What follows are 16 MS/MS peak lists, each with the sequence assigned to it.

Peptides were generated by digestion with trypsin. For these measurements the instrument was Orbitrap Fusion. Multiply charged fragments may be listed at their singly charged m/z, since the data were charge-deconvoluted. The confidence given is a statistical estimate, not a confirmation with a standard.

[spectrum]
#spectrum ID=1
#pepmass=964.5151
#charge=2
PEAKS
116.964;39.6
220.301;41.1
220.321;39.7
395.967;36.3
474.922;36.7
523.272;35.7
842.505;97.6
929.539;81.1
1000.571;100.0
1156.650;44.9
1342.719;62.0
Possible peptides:
1. LGTQWGEGVASPVTSVALR	0.90
Formula: C85H138N24O27; Observed mass: 1927.016 Da
Assigned peaks:
mz,ion
1000.571,y10
842.505,y8
929.539,y9
1342.719,y14
1156.650,y12

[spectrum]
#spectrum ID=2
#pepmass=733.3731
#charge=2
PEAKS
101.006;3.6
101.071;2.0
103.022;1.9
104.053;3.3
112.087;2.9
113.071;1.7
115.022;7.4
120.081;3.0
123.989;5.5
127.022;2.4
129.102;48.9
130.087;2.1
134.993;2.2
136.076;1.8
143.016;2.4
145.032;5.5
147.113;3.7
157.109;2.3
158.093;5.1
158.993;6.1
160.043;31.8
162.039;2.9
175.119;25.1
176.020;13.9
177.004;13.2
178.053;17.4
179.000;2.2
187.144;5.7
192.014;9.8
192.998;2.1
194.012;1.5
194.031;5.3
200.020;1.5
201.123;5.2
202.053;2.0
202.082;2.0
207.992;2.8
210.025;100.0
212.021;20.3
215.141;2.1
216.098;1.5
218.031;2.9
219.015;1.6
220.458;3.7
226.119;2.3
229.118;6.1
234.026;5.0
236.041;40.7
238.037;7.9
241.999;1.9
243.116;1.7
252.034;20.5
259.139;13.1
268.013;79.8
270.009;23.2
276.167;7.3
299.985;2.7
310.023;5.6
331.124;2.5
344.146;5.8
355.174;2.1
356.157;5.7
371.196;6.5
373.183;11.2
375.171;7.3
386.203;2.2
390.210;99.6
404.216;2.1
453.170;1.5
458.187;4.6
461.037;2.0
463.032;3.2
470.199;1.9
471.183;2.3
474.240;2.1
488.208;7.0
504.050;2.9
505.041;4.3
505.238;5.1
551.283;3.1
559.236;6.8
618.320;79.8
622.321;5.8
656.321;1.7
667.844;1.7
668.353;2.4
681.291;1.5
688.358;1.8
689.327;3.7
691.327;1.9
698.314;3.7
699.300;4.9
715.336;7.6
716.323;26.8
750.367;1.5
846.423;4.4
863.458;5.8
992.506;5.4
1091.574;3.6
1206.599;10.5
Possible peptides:
1. MKDVELQAFEQK	0.90
Formula: C64H104N16O21S; Observed mass: 1464.732 Da
Assigned peaks:
mz,ion
129.102,y1-H2O
1206.599,y10
375.171,b3
622.321,y5
863.458,y7
992.506,y8
846.423,y7-NH3
147.113,y1
1091.574,y9
104.053,Imm-M
551.283,y4
120.081,Imm-F
386.203,y3-H2O
404.216,y3
130.087,y1-NH3
474.240,b4
101.071,Imm-Q
667.844,y11++
243.116,b2-NH3
750.367,y6

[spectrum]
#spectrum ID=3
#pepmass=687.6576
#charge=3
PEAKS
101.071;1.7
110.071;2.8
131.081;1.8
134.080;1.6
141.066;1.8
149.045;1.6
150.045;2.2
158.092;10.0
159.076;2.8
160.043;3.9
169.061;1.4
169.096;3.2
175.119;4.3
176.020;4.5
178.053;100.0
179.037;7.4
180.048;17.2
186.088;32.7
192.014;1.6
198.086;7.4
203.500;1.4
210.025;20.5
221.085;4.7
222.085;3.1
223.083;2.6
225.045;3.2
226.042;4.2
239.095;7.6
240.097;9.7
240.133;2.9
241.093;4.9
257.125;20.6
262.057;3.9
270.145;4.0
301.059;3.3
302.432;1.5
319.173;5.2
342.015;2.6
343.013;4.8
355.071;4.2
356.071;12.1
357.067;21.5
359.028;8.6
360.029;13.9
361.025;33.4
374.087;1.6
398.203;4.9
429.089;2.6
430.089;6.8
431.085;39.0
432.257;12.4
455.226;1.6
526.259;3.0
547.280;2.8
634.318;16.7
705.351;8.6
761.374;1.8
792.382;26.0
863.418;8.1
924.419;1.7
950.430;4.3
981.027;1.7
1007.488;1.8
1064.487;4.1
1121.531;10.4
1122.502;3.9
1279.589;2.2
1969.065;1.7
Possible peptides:
1. NAAPATGAGASAGGGSASASDLGSR	0.98
Formula: C80H133N29O35; Observed mass: 2059.951 Da
Assigned peaks:
mz,ion
186.088,b2
792.382,y8
257.125,b3
634.318,y6
432.257,y4
1121.531,y13
158.092,a2
240.097,b3-NH3
705.351,y7
863.418,y9
319.173,y3
398.203,int. PATGA
175.119,y1
1064.487,y12
270.145,int. PAT
526.259,b6
240.133,int. AAP
547.280,y5
1279.589,y15
1007.488,y11
455.226,int. PATGAG
169.061,b2-NH3

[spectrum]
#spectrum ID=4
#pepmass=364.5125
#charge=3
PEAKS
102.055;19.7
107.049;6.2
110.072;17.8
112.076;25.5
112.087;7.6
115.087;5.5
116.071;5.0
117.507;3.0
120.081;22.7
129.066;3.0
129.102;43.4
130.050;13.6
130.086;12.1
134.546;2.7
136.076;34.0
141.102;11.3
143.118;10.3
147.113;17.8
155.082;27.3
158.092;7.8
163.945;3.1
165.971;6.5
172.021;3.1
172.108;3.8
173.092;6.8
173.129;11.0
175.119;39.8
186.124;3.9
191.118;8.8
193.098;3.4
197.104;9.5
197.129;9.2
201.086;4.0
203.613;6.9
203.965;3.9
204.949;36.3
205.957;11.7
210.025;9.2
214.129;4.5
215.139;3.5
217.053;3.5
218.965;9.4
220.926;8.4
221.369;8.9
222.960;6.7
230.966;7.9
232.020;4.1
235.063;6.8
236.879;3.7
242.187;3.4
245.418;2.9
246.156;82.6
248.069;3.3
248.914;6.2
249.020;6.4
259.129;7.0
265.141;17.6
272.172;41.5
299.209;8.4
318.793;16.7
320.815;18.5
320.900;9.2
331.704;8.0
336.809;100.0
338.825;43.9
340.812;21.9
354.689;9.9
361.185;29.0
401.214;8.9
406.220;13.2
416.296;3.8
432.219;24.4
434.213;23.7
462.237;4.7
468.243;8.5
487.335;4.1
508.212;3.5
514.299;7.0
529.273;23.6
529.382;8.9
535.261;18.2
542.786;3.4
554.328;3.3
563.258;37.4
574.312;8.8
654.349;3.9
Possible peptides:
1. GRGYEPADAR	0.99
Formula: C45H70N16O16; Observed mass: 1090.516 Da
Assigned peaks:
mz,ion
246.156,y2
175.119,y1
563.258,b5
136.076,Imm-Y
361.185,y3
432.219,y4
434.213,b4
529.273,y5
102.055,Imm-E
535.261,a5
265.141,y5++
406.220,a4
197.104,b2-NH3
158.092,y1-NH3
112.087,Imm-R-NH3
214.129,b2

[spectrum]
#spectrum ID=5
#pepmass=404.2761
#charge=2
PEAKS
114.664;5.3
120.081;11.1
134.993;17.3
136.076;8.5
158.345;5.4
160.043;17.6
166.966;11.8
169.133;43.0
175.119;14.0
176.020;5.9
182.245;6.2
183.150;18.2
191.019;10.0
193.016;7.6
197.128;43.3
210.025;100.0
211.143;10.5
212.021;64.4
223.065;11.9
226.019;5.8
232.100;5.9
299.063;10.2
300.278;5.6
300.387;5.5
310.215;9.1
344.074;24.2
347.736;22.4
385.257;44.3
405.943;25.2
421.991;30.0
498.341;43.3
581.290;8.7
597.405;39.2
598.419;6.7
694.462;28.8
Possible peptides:
1. LPVIPIR	0.90
Formula: C39H70N10O8; Observed mass: 806.538 Da
Assigned peaks:
mz,ion
385.257,y3
498.341,y4
597.405,y5
694.462,y6
347.736,y6++
183.150,a2
175.119,y1
211.143,b2
310.215,b3

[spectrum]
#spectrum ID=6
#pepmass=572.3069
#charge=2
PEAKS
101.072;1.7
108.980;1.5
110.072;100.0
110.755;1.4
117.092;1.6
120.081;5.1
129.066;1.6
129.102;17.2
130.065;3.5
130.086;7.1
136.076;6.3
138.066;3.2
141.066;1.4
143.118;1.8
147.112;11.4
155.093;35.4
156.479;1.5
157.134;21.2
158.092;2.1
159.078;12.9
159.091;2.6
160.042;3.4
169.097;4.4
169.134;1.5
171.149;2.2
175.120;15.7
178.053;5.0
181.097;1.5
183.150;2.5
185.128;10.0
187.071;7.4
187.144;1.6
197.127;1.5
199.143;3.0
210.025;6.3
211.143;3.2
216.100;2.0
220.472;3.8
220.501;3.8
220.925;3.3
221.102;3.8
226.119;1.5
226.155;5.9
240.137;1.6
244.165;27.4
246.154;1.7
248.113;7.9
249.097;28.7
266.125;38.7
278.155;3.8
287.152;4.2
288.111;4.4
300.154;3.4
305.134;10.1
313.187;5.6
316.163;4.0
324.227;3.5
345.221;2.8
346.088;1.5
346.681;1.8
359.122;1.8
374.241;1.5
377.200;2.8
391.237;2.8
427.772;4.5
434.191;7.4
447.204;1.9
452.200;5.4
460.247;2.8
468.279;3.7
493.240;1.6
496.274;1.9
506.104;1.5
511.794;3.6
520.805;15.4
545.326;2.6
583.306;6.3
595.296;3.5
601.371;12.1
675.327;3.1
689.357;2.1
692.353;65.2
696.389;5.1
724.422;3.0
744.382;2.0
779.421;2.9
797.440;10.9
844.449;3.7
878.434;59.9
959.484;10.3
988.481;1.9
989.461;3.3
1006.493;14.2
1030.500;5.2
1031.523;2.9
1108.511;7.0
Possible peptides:
1. LADNEPLLMK	0.90
Formula: C50H86N12O16S; Observed mass: 1142.599 Da
Assigned peaks:
mz,ion
157.134,a2
129.102,y1-H2O
601.371,y5
147.112,y1
959.484,y8
185.128,b2
130.086,y1-NH3
278.155,y2
844.449,y7
300.154,b3
391.237,y3

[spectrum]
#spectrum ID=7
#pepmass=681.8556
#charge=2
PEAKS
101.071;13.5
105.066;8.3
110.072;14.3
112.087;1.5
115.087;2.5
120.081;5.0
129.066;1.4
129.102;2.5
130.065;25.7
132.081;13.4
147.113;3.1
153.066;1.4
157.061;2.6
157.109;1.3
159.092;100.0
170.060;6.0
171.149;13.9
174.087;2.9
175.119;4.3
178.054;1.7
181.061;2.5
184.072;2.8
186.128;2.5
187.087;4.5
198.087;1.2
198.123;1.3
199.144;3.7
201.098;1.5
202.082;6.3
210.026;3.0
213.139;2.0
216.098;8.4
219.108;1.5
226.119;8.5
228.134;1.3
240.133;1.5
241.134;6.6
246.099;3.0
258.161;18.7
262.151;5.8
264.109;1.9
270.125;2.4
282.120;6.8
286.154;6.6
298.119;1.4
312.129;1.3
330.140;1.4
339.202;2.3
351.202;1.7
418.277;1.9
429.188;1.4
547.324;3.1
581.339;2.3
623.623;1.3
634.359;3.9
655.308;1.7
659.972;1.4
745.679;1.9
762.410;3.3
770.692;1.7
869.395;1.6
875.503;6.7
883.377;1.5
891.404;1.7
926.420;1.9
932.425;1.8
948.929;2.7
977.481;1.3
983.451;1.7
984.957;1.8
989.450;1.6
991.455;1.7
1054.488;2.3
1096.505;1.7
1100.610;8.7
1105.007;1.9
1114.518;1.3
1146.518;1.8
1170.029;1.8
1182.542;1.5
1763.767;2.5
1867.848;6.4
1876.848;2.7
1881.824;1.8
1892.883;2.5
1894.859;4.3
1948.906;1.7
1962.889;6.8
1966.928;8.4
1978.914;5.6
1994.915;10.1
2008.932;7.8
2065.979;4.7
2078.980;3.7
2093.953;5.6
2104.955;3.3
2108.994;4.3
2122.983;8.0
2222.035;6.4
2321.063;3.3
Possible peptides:
1. FDPQIQSPVGFK	0.90
Formula: C64H95N15O18; Observed mass: 1361.697 Da
Assigned peaks:
mz,ion
101.071,Imm-Q
1100.610,y10
875.503,y8
120.081,Imm-F
634.359,y6
762.410,y7
147.113,y1
547.324,y5
129.102,y1-H2O
351.202,y3

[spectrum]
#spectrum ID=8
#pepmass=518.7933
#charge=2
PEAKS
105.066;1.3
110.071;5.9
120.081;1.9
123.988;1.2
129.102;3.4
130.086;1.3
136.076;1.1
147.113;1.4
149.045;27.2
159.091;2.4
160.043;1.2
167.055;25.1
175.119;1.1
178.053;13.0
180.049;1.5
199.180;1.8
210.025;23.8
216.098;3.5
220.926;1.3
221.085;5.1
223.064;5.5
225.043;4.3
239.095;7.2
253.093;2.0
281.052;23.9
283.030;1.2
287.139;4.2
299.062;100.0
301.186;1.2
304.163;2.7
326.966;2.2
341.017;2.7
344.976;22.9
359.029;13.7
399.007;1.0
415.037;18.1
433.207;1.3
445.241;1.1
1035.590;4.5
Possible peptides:
1. HDLLISGPGK	0.90
Formula: C46H77N13O14; Observed mass: 1035.572 Da
Assigned peaks:
mz,ion
110.071,Imm-H
129.102,y1-H2O
253.093,b2
147.113,y1
130.086,y1-NH3
301.186,y3
445.241,y5

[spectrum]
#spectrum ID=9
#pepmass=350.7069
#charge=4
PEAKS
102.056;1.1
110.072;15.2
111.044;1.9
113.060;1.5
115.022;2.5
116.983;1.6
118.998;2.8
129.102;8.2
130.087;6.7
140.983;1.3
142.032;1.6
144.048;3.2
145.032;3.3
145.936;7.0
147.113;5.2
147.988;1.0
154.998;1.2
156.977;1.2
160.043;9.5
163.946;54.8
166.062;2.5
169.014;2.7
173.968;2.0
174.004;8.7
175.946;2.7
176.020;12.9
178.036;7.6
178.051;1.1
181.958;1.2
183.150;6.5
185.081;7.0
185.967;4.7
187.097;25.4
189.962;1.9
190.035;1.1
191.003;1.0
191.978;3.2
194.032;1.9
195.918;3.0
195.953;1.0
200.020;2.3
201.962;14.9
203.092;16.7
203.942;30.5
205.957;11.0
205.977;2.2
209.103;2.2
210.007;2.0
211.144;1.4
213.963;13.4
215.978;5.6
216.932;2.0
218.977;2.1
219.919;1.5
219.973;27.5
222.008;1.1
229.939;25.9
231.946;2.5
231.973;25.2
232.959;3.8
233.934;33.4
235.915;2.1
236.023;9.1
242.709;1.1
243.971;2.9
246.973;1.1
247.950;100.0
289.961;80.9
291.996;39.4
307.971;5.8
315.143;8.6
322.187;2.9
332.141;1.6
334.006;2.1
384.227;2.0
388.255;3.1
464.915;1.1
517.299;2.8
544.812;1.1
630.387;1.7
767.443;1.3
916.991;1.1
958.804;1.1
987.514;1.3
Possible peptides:
1. TPLHALHLELGAK	0.90
Formula: C64H106N18O17; Observed mass: 1398.798 Da
Assigned peaks:
mz,ion
110.072,Imm-H
129.102,y1-H2O
130.087,y1-NH3
147.113,y1
388.255,y4
517.299,y5
384.227,y7++
630.387,y6
767.443,y7
102.056,Imm-E
544.812,y10++

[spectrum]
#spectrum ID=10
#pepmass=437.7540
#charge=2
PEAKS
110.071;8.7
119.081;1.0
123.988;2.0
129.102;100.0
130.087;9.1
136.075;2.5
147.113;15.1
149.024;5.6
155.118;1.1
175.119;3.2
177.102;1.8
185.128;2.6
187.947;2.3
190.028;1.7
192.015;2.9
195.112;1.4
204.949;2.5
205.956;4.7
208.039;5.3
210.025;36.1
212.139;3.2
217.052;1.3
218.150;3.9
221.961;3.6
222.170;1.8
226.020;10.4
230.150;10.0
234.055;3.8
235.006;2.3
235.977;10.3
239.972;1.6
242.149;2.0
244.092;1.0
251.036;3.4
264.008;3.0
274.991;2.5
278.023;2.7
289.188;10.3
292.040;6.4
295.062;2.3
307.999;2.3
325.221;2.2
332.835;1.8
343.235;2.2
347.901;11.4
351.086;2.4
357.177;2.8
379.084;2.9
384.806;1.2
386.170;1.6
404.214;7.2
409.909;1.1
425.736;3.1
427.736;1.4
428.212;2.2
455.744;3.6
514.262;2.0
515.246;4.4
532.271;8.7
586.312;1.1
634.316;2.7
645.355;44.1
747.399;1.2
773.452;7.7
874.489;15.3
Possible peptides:
1. TKLQDAAK	0.99
Formula: C37H67N11O13; Observed mass: 873.493 Da
Assigned peaks:
mz,ion
129.102,y1-H2O
645.355,y6
147.113,y1
289.188,y3
230.150,b2
130.087,y1-NH3
532.271,y5
773.452,y7
404.214,y4
515.246,y5-NH3
218.150,y2
212.139,b2-H2O
357.177,int. LQD
343.235,b3
325.221,b3-H2O
428.212,int. LQDA
514.262,y5-H2O
386.170,int. QDAA

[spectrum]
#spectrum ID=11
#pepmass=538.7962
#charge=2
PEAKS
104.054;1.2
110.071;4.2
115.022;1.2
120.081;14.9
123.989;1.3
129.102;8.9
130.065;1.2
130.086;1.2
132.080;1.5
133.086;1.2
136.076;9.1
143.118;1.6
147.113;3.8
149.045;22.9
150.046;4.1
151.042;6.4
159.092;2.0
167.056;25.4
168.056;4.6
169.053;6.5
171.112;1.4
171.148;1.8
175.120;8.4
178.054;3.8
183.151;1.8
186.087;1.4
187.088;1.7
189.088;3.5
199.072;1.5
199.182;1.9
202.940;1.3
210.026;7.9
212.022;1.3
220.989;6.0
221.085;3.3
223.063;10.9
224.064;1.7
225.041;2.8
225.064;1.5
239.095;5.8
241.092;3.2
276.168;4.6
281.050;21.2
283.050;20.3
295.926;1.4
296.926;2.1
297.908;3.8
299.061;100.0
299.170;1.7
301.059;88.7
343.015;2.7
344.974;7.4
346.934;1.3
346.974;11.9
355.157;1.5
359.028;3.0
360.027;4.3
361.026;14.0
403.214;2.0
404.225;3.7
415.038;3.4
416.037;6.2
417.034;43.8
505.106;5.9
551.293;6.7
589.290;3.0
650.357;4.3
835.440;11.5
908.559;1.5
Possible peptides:
1. AGIGQVFGATR	0.90
Formula: C47H77N15O14; Observed mass: 1075.578 Da
Assigned peaks:
mz,ion
120.081,Imm-F
835.440,y8
175.120,y1
551.293,y5
276.168,y2
650.357,y6
404.225,y4
299.170,b4

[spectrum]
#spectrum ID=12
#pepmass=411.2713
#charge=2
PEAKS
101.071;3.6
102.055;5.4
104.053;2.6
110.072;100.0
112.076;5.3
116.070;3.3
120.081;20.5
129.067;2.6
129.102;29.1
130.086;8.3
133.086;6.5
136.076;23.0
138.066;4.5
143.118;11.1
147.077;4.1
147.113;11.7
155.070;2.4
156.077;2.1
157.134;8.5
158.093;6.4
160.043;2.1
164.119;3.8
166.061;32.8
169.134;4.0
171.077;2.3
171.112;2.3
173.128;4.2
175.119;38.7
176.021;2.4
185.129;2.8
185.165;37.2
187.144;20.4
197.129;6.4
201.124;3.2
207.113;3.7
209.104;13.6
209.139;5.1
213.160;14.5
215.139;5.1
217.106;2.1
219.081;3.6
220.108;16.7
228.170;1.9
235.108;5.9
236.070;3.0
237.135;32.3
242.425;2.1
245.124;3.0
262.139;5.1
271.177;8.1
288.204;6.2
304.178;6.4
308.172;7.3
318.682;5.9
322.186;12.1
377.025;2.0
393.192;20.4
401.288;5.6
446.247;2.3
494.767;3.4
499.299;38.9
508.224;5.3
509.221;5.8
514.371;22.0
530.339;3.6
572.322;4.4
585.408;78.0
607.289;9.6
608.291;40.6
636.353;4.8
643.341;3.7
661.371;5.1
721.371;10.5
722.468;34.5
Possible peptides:
1. VHALILR	0.99
Formula: C38H68N12O8; Observed mass: 820.528 Da
Assigned peaks:
mz,ion
110.072,Imm-H
585.408,y5
175.119,y1
722.468,y6
237.135,b2
514.371,y4
322.186,int. HAL
271.177,y2-NH3
308.172,b3
158.093,y1-NH3
288.204,y2
401.288,y3
209.139,a2

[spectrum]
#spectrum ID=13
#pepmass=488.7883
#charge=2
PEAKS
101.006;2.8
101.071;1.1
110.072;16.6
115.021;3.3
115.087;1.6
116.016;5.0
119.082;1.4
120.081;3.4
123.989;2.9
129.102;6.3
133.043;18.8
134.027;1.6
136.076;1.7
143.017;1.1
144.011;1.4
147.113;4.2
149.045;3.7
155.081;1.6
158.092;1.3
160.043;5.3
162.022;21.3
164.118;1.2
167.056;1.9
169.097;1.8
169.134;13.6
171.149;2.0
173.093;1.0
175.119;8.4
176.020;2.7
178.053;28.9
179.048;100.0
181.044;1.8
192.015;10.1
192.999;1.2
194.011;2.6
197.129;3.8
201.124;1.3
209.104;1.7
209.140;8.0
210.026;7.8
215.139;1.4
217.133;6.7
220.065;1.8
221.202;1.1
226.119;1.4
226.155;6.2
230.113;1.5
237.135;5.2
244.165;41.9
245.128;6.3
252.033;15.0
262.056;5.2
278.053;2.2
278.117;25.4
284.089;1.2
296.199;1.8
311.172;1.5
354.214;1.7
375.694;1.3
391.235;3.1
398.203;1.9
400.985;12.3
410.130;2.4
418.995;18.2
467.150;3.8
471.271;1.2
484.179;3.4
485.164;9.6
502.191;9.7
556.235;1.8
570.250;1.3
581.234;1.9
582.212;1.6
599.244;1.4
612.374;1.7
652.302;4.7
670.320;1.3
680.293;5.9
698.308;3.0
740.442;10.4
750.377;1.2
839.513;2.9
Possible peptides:
1. HVQGALPVR	0.90
Formula: C43H73N15O11; Observed mass: 975.562 Da
Assigned peaks:
mz,ion
110.072,Imm-H
740.442,y7
175.119,y1
209.140,a2
237.135,b2
839.513,y8
354.214,y3-NH3
158.092,y1-NH3
101.071,Imm-Q

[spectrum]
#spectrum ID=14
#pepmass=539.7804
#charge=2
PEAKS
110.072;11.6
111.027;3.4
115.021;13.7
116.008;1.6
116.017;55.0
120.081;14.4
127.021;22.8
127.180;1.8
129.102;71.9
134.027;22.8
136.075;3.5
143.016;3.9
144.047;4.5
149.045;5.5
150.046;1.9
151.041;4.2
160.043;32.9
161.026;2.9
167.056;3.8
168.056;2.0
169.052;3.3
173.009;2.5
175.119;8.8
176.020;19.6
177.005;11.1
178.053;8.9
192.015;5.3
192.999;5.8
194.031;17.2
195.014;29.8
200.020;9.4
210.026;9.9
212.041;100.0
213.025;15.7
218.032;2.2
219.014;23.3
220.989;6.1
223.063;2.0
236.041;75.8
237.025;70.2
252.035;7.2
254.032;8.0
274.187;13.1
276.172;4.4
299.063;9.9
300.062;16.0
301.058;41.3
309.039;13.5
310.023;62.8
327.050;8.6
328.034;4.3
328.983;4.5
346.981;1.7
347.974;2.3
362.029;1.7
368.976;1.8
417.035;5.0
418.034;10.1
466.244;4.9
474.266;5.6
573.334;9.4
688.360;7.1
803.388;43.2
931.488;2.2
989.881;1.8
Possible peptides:
1. FKDDVAEVR	0.90
Formula: C47H75N13O16; Observed mass: 1077.546 Da
Assigned peaks:
mz,ion
803.388,y7
120.081,Imm-F
274.187,y2
573.334,y5
175.119,y1
688.360,y6
474.266,y4
466.244,y8++
276.172,b2
931.488,y8

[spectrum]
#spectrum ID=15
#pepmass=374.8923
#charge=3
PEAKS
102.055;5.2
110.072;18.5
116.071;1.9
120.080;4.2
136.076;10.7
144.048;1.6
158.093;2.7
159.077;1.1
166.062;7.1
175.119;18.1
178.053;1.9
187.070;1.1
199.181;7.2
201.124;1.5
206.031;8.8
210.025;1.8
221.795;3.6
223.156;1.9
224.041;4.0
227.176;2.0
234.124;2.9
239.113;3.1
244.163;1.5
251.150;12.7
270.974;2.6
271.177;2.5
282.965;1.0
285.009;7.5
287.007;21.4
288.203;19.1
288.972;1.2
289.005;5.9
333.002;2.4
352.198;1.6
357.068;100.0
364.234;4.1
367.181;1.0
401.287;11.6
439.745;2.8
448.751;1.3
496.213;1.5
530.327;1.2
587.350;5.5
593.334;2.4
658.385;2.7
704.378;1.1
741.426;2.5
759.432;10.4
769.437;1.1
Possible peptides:
1. IIHTAGEILR	0.99
Formula: C50H87N15O14; Observed mass: 1121.655 Da
Assigned peaks:
mz,ion
288.203,y2
110.072,Imm-H
175.119,y1
401.287,y3
759.432,y7
199.181,a2
587.350,y5
102.055,Imm-E
364.234,b3
439.745,y8-H2O++
658.385,y6
158.093,y1-NH3
741.426,y7-H2O
271.177,y2-NH3
593.334,b6
227.176,b2
352.198,int. IHT
448.751,y8++
530.327,y4
704.378,b7-H2O

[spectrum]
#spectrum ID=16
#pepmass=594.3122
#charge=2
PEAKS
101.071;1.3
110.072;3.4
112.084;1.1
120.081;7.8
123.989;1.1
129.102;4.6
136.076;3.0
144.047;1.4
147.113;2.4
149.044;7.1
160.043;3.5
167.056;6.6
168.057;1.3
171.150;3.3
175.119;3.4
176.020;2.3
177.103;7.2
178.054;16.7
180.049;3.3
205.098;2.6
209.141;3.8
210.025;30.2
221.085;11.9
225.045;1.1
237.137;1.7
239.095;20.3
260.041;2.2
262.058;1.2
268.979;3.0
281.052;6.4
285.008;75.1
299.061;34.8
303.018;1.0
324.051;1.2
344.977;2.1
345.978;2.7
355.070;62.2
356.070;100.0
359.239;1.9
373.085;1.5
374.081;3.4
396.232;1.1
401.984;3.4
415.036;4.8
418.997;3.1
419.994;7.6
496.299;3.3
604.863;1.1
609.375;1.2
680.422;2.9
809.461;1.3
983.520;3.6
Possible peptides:
1. GFSSEAIHALR	0.90
Formula: C52H82N16O16; Observed mass: 1186.610 Da
Assigned peaks:
mz,ion
120.081,Imm-F
177.103,a2
983.520,y9
110.072,Imm-H
175.119,y1
496.299,y4
680.422,y6
205.098,b2
359.239,y3
809.461,y7
609.375,y5
396.232,y7-H2O++